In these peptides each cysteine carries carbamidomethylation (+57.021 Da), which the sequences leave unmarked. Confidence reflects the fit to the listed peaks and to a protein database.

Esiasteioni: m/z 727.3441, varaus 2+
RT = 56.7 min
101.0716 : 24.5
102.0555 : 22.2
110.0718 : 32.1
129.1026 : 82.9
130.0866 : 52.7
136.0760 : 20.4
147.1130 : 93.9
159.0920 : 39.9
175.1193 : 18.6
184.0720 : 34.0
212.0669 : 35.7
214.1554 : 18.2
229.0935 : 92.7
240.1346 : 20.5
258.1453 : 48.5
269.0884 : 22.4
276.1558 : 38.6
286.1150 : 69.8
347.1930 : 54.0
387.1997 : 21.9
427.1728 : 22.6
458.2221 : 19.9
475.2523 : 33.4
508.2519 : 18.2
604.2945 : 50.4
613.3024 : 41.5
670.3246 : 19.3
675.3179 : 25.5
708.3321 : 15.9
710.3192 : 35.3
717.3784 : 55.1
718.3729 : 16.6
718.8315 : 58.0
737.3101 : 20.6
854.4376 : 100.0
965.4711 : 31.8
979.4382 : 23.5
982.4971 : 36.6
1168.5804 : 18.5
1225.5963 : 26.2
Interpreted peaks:
y1 147.11
y2 276.16
y3 347.19
y4 475.25
y5 604.29
y6 717.38
y7 854.44
y8 982.50
y9 1168.58
y10 1225.60
y10^2 613.30
y11^2 670.32
b2 229.09
b3 286.12
b6 737.31
b8 979.44
y1-H2O 129.10
y1-NH3 130.09
y2-H2O 258.15
y4-NH3 458.22
y8-NH3 965.47
b2-NH3 212.07
b3-NH3 269.09
p-NH3^2 718.83
internal-QHLE 508.25
immonium Q 101.07
immonium E 102.06
immonium H 110.07
immonium W 159.09
What it could be:
1) NNGWQHLEQAEK (very high)
Modified residues: none; Formula: C62H92N20O21; Precursor error: -0.6 ppm; Backbone bonds with an ion: 11 of 11; Residues whose order the peaks leave open: none

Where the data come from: The biological source of the sample is Homo sapiens. Fragmentation by HCD.